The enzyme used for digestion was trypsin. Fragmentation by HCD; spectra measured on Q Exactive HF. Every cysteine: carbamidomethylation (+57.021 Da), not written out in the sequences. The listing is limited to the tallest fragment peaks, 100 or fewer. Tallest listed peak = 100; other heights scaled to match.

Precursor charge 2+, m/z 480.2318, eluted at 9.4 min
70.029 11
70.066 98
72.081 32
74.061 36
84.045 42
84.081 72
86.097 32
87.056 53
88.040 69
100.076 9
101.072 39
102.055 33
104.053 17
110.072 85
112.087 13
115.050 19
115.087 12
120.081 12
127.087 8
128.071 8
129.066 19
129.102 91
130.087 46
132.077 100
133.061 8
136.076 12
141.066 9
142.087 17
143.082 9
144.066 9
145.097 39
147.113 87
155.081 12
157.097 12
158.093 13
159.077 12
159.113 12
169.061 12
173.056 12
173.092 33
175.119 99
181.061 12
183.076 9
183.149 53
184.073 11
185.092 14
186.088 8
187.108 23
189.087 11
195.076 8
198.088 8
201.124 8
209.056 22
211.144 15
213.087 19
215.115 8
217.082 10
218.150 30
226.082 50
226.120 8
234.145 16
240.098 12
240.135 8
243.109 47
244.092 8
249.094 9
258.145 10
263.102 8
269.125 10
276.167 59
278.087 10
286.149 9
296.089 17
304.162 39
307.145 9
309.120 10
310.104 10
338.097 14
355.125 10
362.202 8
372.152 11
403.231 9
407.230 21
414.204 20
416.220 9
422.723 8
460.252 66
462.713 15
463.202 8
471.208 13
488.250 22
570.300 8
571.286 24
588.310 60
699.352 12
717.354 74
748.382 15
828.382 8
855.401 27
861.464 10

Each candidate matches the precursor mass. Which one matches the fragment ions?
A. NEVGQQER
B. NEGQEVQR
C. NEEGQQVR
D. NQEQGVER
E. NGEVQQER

Result: D, NQEQGVER.

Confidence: 0.99
Peak annotations: 175.119 y1, 304.162 y2, 403.231 y3, 460.252 y4, 588.310 y5, 717.354 y6, 243.109 b2, 372.152 b3, 158.093 y1-NH3, 286.149 y2-H2O, 570.300 y5-H2O, 571.286 y5-NH3, 828.382 y7-NH3, 414.204 y7-H2O++, 226.082 b2-NH3, 355.125 b3-NH3, 87.056 a1, 215.115 a2, 72.081 immonium V, 84.045 immonium E-H2O, 101.072 immonium Q, 102.055 immonium E, 112.087 immonium R-NH3